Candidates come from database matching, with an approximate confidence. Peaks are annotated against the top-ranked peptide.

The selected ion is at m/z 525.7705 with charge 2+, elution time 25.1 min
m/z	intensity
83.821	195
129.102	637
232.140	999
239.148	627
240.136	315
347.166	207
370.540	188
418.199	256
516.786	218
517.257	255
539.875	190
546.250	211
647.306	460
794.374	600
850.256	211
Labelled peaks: y2 +GR (232.140) | y3 +D (347.166) | y4 +A (418.199) | y6 +TQ (647.306) | y7 +F (794.374) | b2-H2O (239.148) | b2-NH3 (240.136) | precursor-NH3++ (517.257)
Candidates, best first:
* QKFTQADGR (confidence 99%)
Formula: C44H71N15O15
Mass error: +1.0 ppm
Explained intensity: 67%
Cleavages seen: 5 of 8
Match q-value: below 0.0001
Stretches of unproven order: Q1-K2, T4-Q5, G8-R9

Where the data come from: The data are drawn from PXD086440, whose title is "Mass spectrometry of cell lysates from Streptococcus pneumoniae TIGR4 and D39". Species in the dataset: Streptococcus pneumoniae TIGR4 and Streptococcus pneumoniae D39. Recorded for this sample: strain: D39; genotype: wild type; material: cell lysate; extract: size-exclusion fractions 4-5, >10 kDa, SDS-PAGE band. The enzyme used for digestion was trypsin. Which instrument? Q Exactive HF.